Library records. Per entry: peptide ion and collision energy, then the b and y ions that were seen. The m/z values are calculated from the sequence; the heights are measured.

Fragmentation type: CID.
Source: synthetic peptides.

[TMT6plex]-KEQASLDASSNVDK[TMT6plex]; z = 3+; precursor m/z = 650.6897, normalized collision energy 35
376.276(30) <y1>|443.763(20) <b6++>|491.303(140) <y2>|501.277(20) <b7++>|536.795(50) <b8++>|580.311(50) <b9++>|589.317(10) <y9++>|590.371(40) <y3>|615.366(1000) <b3>|623.827(40) <b10++>
632.833(50) <y10++>|680.849(30) <b11++>|686.403(10) <b4>|704.414(40) <y4>|730.383(170) <b12++>|787.897(40) <b13++>|791.446(30) <y5>|878.478(20) <y6>

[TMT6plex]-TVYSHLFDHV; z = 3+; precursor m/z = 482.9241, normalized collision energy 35
255.145(131) <y2>|315.666(12) <y5++>|331.218(24) <b1>|370.172(83) <y3>|384.195(226) <y6++>|409.224(583) <b5++>|427.711(71) <y7++>|430.286(238) <b2>|465.766(536) <b6++>|509.243(12) <y8++>
517.241(381) <y4>|539.300(83) <b7++>|558.777(24) <y9++>|593.350(226) <b3>|596.814(1000) <b8++>|630.325(512) <y5>|665.343(905) <b9++>|680.382(500) <b4>|767.383(48) <y6>|817.441(71) <b5>
854.416(24) <y7>|930.525(12) <b6>|1192.620(36) <b8>

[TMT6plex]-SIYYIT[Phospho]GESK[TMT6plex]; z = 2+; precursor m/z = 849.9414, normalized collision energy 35
317.202(90) <b1>|376.276(80) <y1>|430.286(190) <b2>|463.308(310) <y2>|592.350(50) <y3>|593.350(240) <b3>|649.372(1000) <y4>|691.844(20) <y9++>|756.413(380) <b4>|830.386(80) <y5>
869.497(210) <b5>|943.470(50) <y6>|1106.533(80) <y7>|1107.532(30) <b7>|1236.575(140) <b8>|1269.597(120) <y8>|1323.607(20) <b9>|1382.681(20) <y9>

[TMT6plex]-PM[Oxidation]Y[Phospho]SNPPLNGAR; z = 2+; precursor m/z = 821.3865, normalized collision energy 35
303.178(380) <y3>|327.223(10) <b1>|417.220(110) <y4>|419.730(10) <y8++>|463.246(30) <y9++>|474.258(40) <b2>|530.305(30) <y5>|584.761(10) <y10++>|627.357(110) <y6>|658.279(30) <y11++>
717.288(70) <b3>|724.410(1000) <y7>|804.320(420) <b4>|838.453(120) <y8>|918.363(930) <b5>|925.485(70) <y9>|1015.416(90) <b6>|1112.469(30) <b7>|1168.515(60) <y10>|1225.553(240) <b8>
1315.550(20) <y11>|1339.595(100) <b9>|1396.617(20) <b10>|1467.654(110) <b11>

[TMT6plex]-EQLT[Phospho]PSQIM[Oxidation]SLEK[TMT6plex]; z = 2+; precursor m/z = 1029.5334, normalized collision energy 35
359.213(70) <b1>|376.276(80) <y1>|487.271(80) <b2>|505.318(40) <y2>|600.355(90) <b3>|618.402(40) <y3>|639.352(20) <y9++>|705.434(50) <y4>|729.859(40) <y10++>|781.369(20) <b4>
852.470(60) <y5>|965.554(190) <y6>|1093.612(60) <y7>|1180.645(20) <y8>|1206.597(30) <b8>|1277.697(1000) <y9>|1353.632(20) <b9>|1440.664(40) <b10>|1553.748(10) <b11>|1571.795(10) <y11>
1682.791(40) <b12>

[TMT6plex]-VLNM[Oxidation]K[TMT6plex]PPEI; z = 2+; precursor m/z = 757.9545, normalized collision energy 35
329.239(250) <b1>|358.197(50) <y3>|442.323(170) <b2>|455.250(550) <y4>|530.833(270) <b5++>|556.366(180) <b3>|579.359(60) <b6++>|593.839(20) <y8++>|627.886(60) <b7++>|692.407(1000) <b8++>
703.401(130) <b4>|812.508(150) <y5>|959.543(80) <y6>|1060.659(350) <b5>|1073.586(160) <y7>|1186.670(220) <y8>

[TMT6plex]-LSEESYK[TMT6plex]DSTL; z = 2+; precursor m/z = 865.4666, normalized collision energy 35
343.254(50) <b1>|430.286(20) <b2>|559.329(60) <b3>|648.366(100) <b7++>|688.371(80) <b4>|705.879(1000) <b8++>|749.396(120) <b9++>|775.404(40) <b5>|792.466(40) <y5>|799.919(160) <b10++>
938.467(20) <b6>|955.530(40) <y6>|1042.562(90) <y7>|1171.604(60) <y8>|1300.647(30) <y9>|1387.679(100) <y10>